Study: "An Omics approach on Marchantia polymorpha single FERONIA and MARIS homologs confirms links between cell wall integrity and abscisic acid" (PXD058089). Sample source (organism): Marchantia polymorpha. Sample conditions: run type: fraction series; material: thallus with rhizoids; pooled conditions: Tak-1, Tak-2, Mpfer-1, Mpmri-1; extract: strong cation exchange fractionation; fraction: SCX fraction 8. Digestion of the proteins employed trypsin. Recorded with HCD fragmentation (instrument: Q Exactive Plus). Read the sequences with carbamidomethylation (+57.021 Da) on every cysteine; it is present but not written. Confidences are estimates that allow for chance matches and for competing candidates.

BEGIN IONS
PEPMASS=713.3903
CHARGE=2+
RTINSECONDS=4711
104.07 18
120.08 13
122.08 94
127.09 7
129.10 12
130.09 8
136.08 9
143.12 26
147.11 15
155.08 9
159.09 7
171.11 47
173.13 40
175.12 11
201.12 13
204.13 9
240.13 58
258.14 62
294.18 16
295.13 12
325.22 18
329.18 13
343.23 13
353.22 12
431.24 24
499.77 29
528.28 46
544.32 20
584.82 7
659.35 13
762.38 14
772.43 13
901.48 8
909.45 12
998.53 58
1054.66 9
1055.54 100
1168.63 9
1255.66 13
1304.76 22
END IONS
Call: VASIGPELDLHFK, 0.99
Mass error: -0.2 ppm | Matched intensity: 74% | Bond coverage: 11 of 12 | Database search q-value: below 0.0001 | From protein: NADH dehydrogenase [ubiquinone] iron-sulfur protein 1, mitochondrial (AXG93_2423s1290, A0A176VNQ2) | Observed mass: 1424.766 Da
Matched peaks:
- y1, 147.11
- y2, 294.18
- y3, 431.24
- y4, 544.32
- y5, 659.35
- y6, 772.43
- y7, 901.48
- y8, 998.53
- y8²⁺, 499.77
- y9, 1055.54
- y9²⁺, 528.28
- y10, 1168.63
- y10²⁺, 584.82
- y11, 1255.66
- b2, 171.11
- b3, 258.14
- y1-H2O, 129.10
- y1-NH3, 130.09
- b3-H2O, 240.13
- b4-H2O, 353.22
- a2, 143.12
- internal-GP-CO, 127.09
- internal-GP, 155.08
- internal-SI-CO, 173.13
- internal-SI, 201.12
- internal-ASIG, 329.18
- immonium F, 120.08